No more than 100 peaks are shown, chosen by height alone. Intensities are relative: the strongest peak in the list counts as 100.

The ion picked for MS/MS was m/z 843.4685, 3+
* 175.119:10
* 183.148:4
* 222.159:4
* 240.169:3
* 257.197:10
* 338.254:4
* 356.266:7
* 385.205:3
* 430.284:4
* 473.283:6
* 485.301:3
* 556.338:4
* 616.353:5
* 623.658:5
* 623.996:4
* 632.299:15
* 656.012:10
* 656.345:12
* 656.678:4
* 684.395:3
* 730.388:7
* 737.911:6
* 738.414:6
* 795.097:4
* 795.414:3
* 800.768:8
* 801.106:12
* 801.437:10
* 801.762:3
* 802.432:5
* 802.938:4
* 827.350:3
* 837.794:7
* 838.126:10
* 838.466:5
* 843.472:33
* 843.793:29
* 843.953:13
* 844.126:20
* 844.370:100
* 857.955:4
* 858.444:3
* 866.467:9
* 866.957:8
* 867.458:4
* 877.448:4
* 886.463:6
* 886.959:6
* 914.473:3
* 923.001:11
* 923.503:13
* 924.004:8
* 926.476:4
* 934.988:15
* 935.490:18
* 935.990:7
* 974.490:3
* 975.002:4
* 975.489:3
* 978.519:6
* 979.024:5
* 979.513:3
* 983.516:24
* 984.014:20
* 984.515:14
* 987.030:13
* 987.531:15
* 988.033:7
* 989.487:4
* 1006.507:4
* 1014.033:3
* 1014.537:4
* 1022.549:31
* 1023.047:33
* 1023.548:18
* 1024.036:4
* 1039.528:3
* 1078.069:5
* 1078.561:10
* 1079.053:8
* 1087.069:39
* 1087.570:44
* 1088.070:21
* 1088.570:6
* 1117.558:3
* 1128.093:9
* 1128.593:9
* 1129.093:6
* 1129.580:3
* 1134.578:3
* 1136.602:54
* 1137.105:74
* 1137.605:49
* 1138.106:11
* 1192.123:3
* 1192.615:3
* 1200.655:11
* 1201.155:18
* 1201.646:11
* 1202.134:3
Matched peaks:
1137.105 → y19^2+i
1136.602 → y19^2
1137.605 → y19^2+2i
1087.570 → y18^2+i
1087.069 → y18^2
843.472 → prec^3
1023.047 → y17^2+i
1022.549 → y17^2
1088.070 → y18^2+2i
1023.548 → y17^2+2i
1201.155 → y20^2+i
987.531 → y16^2+i
987.030 → y16^2
923.503 → y15^2+i
801.106 → y20^3+i
1200.655 → y20^2
923.001 → y15^2
1201.646 → y20^2+2i
1138.106 → y19^2+3i
175.119 → y1
257.197 → b2
801.437 → y20^3+2i
1078.561 → y18-17^2
838.126 → prec-17^3+i
866.467 → y14^2
1128.093 → b19^2
1128.593 → b19^2+i
800.768 → y20^3
924.004 → y15^2+2i
1079.053 → y18-17^2+i
356.266 → b3
988.033 → y16^2+2i
837.794 → prec-17^3
737.911 → y12^2
738.414 → y12^2+i
1088.570 → y18^2+3i
978.519 → y16-17^2
1129.093 → b19^2+2i
838.466 → prec-17^3+2i
1078.069 → y18-18^2
979.024 → y16-17^2+i
616.353 → y5
1014.537 → y17-17^2+i
1006.507 → y8
857.955 → y14-17^2
989.487 → y8-17
338.254 → b3-18
430.284 → y3
556.338 → b5
684.395 → b6
240.169 → b2-17
1014.033 → y17-17^2
1117.558 → y9-17
485.301 → b4
1192.123 → y20-17^2
914.473 → y15-17^2
1192.615 → y20-17^2+i
1134.578 → y9
Candidates:
1) KKVEAQLQELQVKFNEGERVR (99%)
Mass error: -1.3 ppm
Intensity explained: 64%
Cleavages seen: 14 of 20
Protein's organism: Homo sapiens
Measured neutral mass: 2527.384 Da

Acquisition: Material from Homo sapiens was analysed. Conditions of this sample: clinical group: rheumatoid arthritis; material: CD14+ monocytes; method: LC-MS/MS Q Exactive. Digestion enzyme: trypsin. Fragmentation used: HCD.